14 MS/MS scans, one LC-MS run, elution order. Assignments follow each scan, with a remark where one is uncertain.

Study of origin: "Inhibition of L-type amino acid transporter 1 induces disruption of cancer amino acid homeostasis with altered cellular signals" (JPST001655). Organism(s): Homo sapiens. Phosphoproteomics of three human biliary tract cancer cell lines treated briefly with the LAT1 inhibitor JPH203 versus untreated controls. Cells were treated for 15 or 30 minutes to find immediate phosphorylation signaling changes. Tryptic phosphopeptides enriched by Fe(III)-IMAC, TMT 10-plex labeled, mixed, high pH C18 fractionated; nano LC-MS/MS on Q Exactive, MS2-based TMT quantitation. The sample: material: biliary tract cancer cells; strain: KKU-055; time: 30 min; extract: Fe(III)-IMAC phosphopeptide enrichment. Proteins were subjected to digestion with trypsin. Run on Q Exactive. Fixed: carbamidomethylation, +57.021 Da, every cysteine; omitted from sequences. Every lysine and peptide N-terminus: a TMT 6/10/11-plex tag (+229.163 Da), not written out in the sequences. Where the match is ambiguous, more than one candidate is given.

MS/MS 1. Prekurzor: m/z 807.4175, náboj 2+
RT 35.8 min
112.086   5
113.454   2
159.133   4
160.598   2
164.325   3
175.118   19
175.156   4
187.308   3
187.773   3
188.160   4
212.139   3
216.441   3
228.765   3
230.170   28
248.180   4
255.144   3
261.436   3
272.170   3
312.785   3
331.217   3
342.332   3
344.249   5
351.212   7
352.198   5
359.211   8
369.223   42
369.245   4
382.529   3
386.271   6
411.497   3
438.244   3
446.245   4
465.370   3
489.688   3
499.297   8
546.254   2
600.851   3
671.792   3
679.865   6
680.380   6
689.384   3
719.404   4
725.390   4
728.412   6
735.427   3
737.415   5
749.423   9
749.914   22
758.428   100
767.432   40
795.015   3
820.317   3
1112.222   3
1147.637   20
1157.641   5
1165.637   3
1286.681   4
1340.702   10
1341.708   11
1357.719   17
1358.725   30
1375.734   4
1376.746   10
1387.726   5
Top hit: ESTSSKS(ph)PPR
Assignment confidence: 95%
Precursor mass error: -1.4 ppm; Matched intensity: 46%; Observed mass: 1612.820 Da; Residues whose order the peaks leave open: T3-S7
Peak annotations: 112.086 (Imm-R-NH3); 175.118 (y1); 230.170 (tag ion); 255.144 (y2-NH3); 272.170 (y2); 331.217 (a1); 351.212 (y3-H2O); 352.198 (y3-NH3); 359.211 (b1); 369.223 (y3); 438.244 (y4-H3PO4); 446.245 (b2); 758.428 (parent-H3PO4 2+); 1147.637 (b7-H3PO4); 1157.641 (y9-H3PO4)

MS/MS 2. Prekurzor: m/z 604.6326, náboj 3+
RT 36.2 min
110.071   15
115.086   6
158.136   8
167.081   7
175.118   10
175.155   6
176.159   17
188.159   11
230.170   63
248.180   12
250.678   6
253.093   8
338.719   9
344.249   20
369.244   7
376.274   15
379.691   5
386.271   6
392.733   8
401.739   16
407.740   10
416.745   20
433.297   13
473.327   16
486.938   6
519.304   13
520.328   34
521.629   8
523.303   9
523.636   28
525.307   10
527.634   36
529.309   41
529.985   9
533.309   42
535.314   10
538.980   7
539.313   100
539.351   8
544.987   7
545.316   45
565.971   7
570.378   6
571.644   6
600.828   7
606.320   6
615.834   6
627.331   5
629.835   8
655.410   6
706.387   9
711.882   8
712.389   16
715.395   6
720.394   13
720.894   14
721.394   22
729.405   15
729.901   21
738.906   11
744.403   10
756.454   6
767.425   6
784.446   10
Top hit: RS(ph)ISESS(ph)RSGK
Assignment confidence: 35%
Also possible: RS(ph)ISES(ph)SRSGK (20%); RSIS(ph)ESS(ph)RSGK (15%); RSIS(ph)ES(ph)SRSGK (10%); another sequence or form (20%)
The doubt is over which residue is modified.
Observed mass: 1810.876 Da
Peak annotations for the leading candidate: 230.170 (tag ion); 338.719 (y4 2+); 376.274 (y1); 386.271 (b1); 392.733 (b5-H3PO4 2+); 416.745 (y6-H3PO4 2+); 433.297 (y2); 520.328 (y3); 655.410 (b4-H3PO4); 784.446 (b5-H3PO4)

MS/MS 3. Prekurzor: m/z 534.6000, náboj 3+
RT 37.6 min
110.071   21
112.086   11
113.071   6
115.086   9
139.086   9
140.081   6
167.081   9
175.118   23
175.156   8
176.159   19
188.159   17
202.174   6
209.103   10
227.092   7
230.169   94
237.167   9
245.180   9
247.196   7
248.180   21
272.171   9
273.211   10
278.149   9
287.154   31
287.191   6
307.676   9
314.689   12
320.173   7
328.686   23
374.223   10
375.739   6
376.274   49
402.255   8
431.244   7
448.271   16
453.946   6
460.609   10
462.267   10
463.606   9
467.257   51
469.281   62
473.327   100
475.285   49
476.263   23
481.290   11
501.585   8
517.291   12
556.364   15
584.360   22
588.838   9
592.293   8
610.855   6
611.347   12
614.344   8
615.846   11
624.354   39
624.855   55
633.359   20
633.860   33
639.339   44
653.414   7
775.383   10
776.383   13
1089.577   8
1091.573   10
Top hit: GSGS(ph)RPPT(ph)PK
Assignment confidence: 95%
Precursor mass error: +0.0 ppm; Matched intensity: 28%; Observed mass: 1600.778 Da; Residues whose order the peaks leave open: S4-T8
Peak annotations: 112.086 (Imm-R-NH3); 230.169 (tag ion); 237.167 (y2 2+); 287.191 (b1); 328.686 (b5-H3PO4 2+); 374.223 (b2); 375.739 (y5-H3PO4 2+); 376.274 (y1); 431.244 (b3); 473.327 (y2); 556.364 (y3-H3PO4); 653.414 (y4-H3PO4)

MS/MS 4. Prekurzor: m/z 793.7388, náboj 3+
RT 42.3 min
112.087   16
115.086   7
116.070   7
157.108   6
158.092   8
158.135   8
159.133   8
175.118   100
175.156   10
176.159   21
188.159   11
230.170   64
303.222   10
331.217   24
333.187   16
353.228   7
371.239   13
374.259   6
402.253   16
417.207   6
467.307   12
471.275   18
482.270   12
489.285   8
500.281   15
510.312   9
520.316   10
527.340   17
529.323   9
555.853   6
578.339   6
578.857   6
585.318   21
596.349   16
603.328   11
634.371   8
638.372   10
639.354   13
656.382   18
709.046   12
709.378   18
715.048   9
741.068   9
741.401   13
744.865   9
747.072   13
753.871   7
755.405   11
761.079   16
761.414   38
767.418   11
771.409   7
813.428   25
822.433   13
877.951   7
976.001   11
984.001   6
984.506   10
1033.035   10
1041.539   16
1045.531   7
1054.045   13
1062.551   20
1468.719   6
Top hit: RTAS(ph)NPKVENEDEPVR
Assignment confidence: 45%
Also possible: RT(ph)ASNPKVENEDEPVR (45%)
The doubt is over which residue is modified.
Observed mass: 2378.195 Da
Peak annotations for the leading candidate: 112.087 (Imm-R-NH3); 157.108 (y1-H2O); 158.092 (y1-NH3); 175.118 (y1); 230.170 (tag ion); 353.228 (y3-H2O); 371.239 (y3); 482.270 (y4-H2O); 500.281 (y4); 761.079 (parent-H3PO4 3+); 761.414 (b9 2+); 1054.045 (b15-H3PO4 2+)

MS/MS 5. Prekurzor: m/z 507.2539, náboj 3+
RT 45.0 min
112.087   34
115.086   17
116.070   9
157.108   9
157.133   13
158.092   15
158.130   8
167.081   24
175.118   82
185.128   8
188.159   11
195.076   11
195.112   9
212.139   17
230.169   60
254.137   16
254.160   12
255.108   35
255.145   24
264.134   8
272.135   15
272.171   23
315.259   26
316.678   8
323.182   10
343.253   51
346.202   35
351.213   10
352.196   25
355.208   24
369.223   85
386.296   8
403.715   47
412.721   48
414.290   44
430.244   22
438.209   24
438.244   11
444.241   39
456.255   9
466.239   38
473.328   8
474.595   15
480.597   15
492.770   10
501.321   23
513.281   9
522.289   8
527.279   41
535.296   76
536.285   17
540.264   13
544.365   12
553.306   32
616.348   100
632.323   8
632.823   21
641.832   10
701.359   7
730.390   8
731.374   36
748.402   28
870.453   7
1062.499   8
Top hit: LASDDRPS(ph)PPR
Assignment confidence: 99%
Precursor mass error: +0.3 ppm; Matched intensity: 65%; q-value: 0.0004; Observed mass: 1518.740 Da; Residues whose order the peaks leave open: none
Peak annotations: 112.087 (Imm-R-NH3); 157.108 (y1-H2O); 158.092 (y1-NH3); 175.118 (y1); 195.112 (int PP); 230.169 (tag ion); 254.160 (y2-H2O); 255.145 (y2-NH3); 272.135 (int DR); 272.171 (y2); 315.259 (a1); 343.253 (b1); 346.202 (y6-H3PO4 2+); 351.213 (y3-H2O); 352.196 (y3-NH3); 369.223 (y3); 386.296 (a2); 403.715 (y7-H3PO4 2+); 414.290 (b2); 438.244 (y4-H3PO4); 444.241 (b6 2+); 473.328 (a3); 474.595 (parent-H3PO4 3+); 492.770 (b7 2+); 501.321 (b3); 527.279 (b8-H3PO4 2+); 535.296 (y5-H3PO4); 540.264 (y10-H3PO4 2+); 616.348 (b4); 731.374 (b5); 870.453 (b6-NH3)

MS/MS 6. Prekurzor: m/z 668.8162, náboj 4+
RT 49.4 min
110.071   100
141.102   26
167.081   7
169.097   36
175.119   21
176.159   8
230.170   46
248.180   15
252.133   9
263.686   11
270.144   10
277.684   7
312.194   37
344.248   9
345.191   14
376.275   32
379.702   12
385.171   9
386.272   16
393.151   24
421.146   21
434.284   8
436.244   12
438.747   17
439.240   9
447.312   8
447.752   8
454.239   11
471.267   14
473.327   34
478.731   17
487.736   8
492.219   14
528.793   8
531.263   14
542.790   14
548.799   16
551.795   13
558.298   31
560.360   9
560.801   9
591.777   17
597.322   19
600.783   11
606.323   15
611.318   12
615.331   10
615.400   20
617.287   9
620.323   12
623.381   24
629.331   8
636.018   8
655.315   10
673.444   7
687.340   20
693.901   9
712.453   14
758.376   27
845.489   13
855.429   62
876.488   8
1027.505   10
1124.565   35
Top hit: RPAS(ph)PSS(ph)PEHLPATPAESPAQR
Assignment confidence: 80%
Also possible: RPAS(ph)PS(ph)SPEHLPATPAESPAQR (15%)
The doubt is over which residue is modified.
Observed mass: 2671.236 Da
Peak annotations for the leading candidate: 110.071 (Imm-H); 175.119 (y1); 230.170 (tag ion); 252.133 (int PAT-H2O); 270.144 (int PAT); 277.684 (b3 2+); 312.194 (b4-H3PO4 2+); 385.171 (int PAES); 386.272 (b1); 454.239 (y4-NH3); 471.267 (y4); 487.736 (b7-H3PO4 2+); 558.298 (y5); 600.783 (b9-H3PO4 2+); 623.381 (b4-H3PO4); 687.340 (y6); 758.376 (y7); 855.429 (y8); 1027.505 (y10); 1124.565 (y11)

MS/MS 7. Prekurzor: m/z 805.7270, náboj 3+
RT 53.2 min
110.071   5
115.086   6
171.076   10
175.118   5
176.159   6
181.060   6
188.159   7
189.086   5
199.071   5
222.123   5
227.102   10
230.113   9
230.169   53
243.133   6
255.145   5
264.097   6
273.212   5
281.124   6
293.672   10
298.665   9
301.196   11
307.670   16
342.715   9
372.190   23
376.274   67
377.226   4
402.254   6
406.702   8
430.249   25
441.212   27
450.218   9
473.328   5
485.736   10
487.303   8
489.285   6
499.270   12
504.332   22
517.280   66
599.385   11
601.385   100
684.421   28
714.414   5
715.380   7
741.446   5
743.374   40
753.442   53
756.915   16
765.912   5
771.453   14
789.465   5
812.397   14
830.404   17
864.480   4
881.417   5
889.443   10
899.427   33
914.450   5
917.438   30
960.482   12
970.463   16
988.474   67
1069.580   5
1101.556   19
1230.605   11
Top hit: AESPESSAIESTQST(ph)PQK
Assignment confidence: 90%
Precursor mass error: -1.2 ppm; Matched intensity: 71%; Observed mass: 2414.159 Da; Residues whose order the peaks leave open: A1-E2, P4-E5, S11-T15
Peak annotations: 171.076 (int ST-H2O); 189.086 (int ST); 227.102 (int PE); 230.113 (int TQ); 230.169 (tag ion); 243.133 (int IE); 273.212 (a1); 301.196 (y3 2+); 342.715 (y4-H3PO4 2+); 376.274 (y1); 402.254 (a2); 430.249 (b2); 487.303 (y2-NH3); 489.285 (a3); 499.270 (b3-H2O); 504.332 (y2); 517.280 (b3); 601.385 (y3); 684.421 (y4-H3PO4); 715.380 (a5); 743.374 (b5); 771.453 (y5-H3PO4); 812.397 (b6-H2O); 830.404 (b6); 889.443 (a7); 899.427 (b7-H2O); 917.438 (b7); 960.482 (a8); 970.463 (b8-H2O); 988.474 (b8); 1101.556 (b9); 1230.605 (b10)

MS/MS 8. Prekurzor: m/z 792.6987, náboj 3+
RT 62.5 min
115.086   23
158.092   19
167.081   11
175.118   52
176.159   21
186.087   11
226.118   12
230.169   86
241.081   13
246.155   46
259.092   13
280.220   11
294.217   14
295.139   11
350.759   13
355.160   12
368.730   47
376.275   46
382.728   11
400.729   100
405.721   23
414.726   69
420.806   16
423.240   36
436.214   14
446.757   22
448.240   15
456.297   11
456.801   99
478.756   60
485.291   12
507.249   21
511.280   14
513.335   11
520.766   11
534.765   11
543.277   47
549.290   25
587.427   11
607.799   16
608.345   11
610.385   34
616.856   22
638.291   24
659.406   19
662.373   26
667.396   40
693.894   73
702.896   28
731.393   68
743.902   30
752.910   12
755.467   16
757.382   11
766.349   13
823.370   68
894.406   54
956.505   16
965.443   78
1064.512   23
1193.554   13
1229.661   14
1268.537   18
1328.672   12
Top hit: AM(ox)TLS(ph)PQEEVAAGQMASSSR
Assignment confidence: 99%
Precursor mass error: +1.7 ppm; Matched intensity: 35%; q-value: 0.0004; Observed mass: 2375.074 Da; Residues whose order the peaks leave open: A1-M2, S5-E8
Peak annotations: 158.092 (y1-NH3); 175.118 (y1); 230.169 (tag ion); 355.160 (int PQE); 436.214 (y4); 448.240 (b2); 485.291 (b3-CH4SO); 507.249 (y5); 549.290 (b3); 638.291 (y6); 662.373 (b4); 731.393 (b5-H3PO4); 766.349 (y7); 823.370 (y8); 894.406 (y9); 956.505 (b7-H3PO4); 965.443 (y10); 1064.512 (y11); 1193.554 (y12)

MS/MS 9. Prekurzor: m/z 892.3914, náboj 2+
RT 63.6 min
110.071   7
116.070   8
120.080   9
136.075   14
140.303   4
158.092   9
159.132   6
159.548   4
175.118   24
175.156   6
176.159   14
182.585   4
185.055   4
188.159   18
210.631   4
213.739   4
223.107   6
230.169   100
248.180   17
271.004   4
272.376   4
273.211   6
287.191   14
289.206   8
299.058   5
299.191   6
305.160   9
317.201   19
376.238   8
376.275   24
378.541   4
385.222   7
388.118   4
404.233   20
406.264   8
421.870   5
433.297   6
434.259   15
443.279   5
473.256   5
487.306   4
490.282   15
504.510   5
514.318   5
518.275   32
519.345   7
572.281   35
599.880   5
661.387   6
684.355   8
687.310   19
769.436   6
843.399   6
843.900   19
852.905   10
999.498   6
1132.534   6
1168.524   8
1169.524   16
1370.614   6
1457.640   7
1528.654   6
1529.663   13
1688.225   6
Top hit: SSNPS(ph)ISDDSYFR
Assignment confidence: 60%
Also possible: SSNPSIS(ph)DDSYFR (35%)
The doubt is over which residue is modified.
Observed mass: 1782.768 Da
Peak annotations for the leading candidate: 120.080 (Imm-F); 136.075 (Imm-Y); 158.092 (y1-NH3); 175.118 (y1); 230.169 (tag ion); 289.206 (a1); 305.160 (y2-NH3); 317.201 (b1); 376.238 (a2); 404.233 (b2); 490.282 (a3); 518.275 (b3); 572.281 (y4); 684.355 (b5-H3PO4); 687.310 (y5); 843.399 (parent-H3PO4 2+); 999.498 (b8-H3PO4); 1168.524 (y10-H3PO4)

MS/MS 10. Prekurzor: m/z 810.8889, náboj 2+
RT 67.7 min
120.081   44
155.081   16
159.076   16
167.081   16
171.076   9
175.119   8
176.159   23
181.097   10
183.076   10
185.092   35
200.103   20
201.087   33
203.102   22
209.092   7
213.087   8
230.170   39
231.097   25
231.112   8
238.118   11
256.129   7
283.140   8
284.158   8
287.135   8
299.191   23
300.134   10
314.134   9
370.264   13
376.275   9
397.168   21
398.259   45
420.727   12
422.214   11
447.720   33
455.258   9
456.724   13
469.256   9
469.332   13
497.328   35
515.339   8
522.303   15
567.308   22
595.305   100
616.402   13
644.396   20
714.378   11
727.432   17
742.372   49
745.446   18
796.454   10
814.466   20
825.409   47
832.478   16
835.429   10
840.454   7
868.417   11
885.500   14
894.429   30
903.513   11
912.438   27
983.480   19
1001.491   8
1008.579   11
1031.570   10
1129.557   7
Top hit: S(ph)VVFTSAQATTEA
Assignment confidence: 99%
Precursor mass error: -0.9 ppm; Matched intensity: 60%; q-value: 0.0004; Observed mass: 1619.763 Da; Residues whose order the peaks leave open: T5-A7, A9-A13
Peak annotations: 120.081 (Imm-F); 159.076 (int SA); 185.092 (int TT-H2O); 200.103 (int AQ); 201.087 (y2-H2O); 203.102 (int TT); 213.087 (int TE-H2O); 230.170 (tag ion); 231.097 (int TE); 287.135 (int SAQ); 397.168 (b1); 398.259 (b2-H3PO4); 497.328 (b3-H3PO4); 567.308 (a3); 595.305 (b3); 644.396 (b4-H3PO4); 714.378 (a4); 742.372 (b4); 745.446 (b5-H3PO4); 825.409 (b5-H2O); 832.478 (b6-H3PO4); 903.513 (b7-H3PO4); 912.438 (b6-H2O); 983.480 (b7-H2O); 1001.491 (b7); 1031.570 (b8-H3PO4); 1129.557 (b8)

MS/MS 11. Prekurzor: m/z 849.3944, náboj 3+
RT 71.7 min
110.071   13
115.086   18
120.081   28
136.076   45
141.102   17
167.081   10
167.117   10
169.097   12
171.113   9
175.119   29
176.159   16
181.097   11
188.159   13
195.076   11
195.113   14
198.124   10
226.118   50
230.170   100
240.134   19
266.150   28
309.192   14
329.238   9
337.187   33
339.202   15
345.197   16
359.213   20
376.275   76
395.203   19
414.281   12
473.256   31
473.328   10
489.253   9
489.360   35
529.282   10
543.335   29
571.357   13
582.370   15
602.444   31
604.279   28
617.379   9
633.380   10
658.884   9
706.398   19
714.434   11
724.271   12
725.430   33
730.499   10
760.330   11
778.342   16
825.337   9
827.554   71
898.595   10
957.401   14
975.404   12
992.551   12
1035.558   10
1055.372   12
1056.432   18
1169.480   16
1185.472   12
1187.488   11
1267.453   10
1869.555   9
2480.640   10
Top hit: ES(ph)ESESDET(ph)PPAAPQLIK
Assignment confidence: 60%
Also possible: ES(ph)ES(ph)ESDETPPAAPQLIK (20%); ESES(ph)ESDET(ph)PPAAPQLIK (10%); ES(ph)ESES(ph)DETPPAAPQLIK (5%)
The doubt is over which residue is modified.
Observed mass: 2545.161 Da
Peak annotations for the leading candidate: 230.170 (tag ion); 240.134 (int PAA); 266.150 (int PPA); 337.187 (int PPAA); 339.202 (int PQL); 359.213 (b1); 376.275 (y1); 414.281 (y5 2+); 489.360 (y2); 582.370 (y9 2+); 602.444 (y3); 724.271 (b4-H2O); 730.499 (y4); 827.554 (y5); 898.595 (y6); 975.404 (b7-H3PO4); 1055.372 (b7-H2O)

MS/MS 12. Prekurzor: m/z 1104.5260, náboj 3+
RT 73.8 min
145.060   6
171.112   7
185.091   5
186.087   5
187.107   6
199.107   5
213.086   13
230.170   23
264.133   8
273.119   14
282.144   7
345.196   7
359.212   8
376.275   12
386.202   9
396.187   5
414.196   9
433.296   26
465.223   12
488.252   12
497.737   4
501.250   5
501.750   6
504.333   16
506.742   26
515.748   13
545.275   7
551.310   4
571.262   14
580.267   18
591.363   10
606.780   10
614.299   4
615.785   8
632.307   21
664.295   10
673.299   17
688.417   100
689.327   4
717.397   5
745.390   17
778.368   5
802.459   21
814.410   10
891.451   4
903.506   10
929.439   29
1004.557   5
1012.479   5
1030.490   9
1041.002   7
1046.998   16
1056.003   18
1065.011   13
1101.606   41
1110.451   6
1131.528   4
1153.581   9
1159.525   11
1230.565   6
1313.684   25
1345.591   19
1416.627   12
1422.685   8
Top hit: EEGSLS(ph)DTEADAVSGQLPDPTTNPSAGK
Assignment confidence: 95%
Precursor mass error: +2.0 ppm; Matched intensity: 68%; Observed mass: 3310.556 Da; Residues whose order the peaks leave open: S6-L17, P18-D19
Peak annotations: 145.060 (int GS); 171.112 (int AV); 185.091 (int PS); 186.087 (int GQ); 187.107 (int VS); 199.107 (int PT); 213.086 (int PD); 230.170 (tag ion); 273.119 (int SGQ); 359.212 (b1); 376.275 (y1); 386.202 (int SGQL); 414.196 (int PTTN); 433.296 (y2); 488.252 (b2); 504.333 (y3); 545.275 (b3); 551.310 (y9 2+); 591.363 (y4); 614.299 (b4-H2O); 632.307 (b4); 688.417 (y5); 717.397 (a5); 745.390 (b5); 802.459 (y6); 814.410 (b6-H3PO4); 903.506 (y7); 929.439 (b7-H3PO4); 1004.557 (y8); 1030.490 (b8-H3PO4); 1101.606 (y9); 1110.451 (b8-H2O); 1159.525 (b9-H3PO4); 1230.565 (b10-H3PO4); 1313.684 (y11); 1345.591 (b11-H3PO4); 1416.627 (b12-H3PO4)

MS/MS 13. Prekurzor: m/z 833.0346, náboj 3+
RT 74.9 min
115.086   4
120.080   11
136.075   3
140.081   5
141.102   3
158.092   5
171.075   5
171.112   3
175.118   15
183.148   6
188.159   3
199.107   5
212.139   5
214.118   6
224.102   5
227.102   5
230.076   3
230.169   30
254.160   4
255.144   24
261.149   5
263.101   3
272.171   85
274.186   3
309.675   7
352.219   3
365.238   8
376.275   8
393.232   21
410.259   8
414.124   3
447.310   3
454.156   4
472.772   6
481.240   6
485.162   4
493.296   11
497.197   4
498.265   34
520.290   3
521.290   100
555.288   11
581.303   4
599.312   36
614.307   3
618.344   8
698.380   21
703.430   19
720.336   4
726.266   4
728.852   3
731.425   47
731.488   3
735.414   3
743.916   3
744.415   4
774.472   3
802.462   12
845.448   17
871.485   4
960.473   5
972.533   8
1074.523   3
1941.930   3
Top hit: YQPLAS(ph)TAS(ph)DNDFVTPEPR
Assignment confidence: 75%
Also possible: YQPLAST(ph)AS(ph)DNDFVTPEPR (20%)
The doubt is over which residue is modified.
Observed mass: 2496.082 Da
Peak annotations for the leading candidate: 120.080 (Imm-F); 136.075 (Imm-Y); 158.092 (y1-NH3); 171.112 (int TP-CO); 175.118 (y1); 199.107 (int TP); 227.102 (int PE); 230.076 (int DN); 230.169 (tag ion); 254.160 (y2-H2O); 255.144 (y2-NH3); 263.101 (int DF); 272.171 (y2); 365.238 (a1); 393.232 (b1); 481.240 (y4-NH3); 493.296 (a2); 498.265 (y4); 521.290 (b2); 581.303 (y5-H2O); 599.312 (y5); 618.344 (b3); 698.380 (y6); 703.430 (a4); 731.425 (b4); 774.472 (a5); 802.462 (b5); 845.448 (y7); 871.485 (b6-H3PO4); 960.473 (y8); 972.533 (b7-H3PO4); 1074.523 (y9)

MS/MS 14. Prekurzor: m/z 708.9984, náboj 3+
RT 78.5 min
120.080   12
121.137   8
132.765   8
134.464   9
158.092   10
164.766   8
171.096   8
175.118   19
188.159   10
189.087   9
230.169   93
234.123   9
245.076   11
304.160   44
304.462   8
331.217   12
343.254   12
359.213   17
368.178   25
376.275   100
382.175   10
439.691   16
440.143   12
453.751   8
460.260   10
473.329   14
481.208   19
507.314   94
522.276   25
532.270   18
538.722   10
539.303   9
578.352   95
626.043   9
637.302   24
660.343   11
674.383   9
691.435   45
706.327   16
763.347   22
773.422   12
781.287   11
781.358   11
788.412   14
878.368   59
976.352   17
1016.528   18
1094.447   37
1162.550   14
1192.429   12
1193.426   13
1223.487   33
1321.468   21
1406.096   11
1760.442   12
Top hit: EYDS(ph)GDTDEIIAMK
Assignment confidence: 99%
Precursor mass error: -0.3 ppm; Matched intensity: 62%; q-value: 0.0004; Observed mass: 2123.973 Da; Residues whose order the peaks leave open: S4-D6, T7-D8
Peak annotations: 230.169 (tag ion); 245.076 (int DE); 331.217 (a1); 359.213 (b1); 376.275 (y1); 507.314 (y2); 522.276 (b2); 578.352 (y3); 637.302 (b3); 691.435 (y4); 706.327 (b4-H3PO4); 763.347 (b5-H3PO4); 878.368 (b6-H3PO4); 976.352 (b6); 1094.447 (b8-H3PO4); 1192.429 (b8); 1193.426 (b8 iso1); 1223.487 (b9-H3PO4); 1321.468 (b9)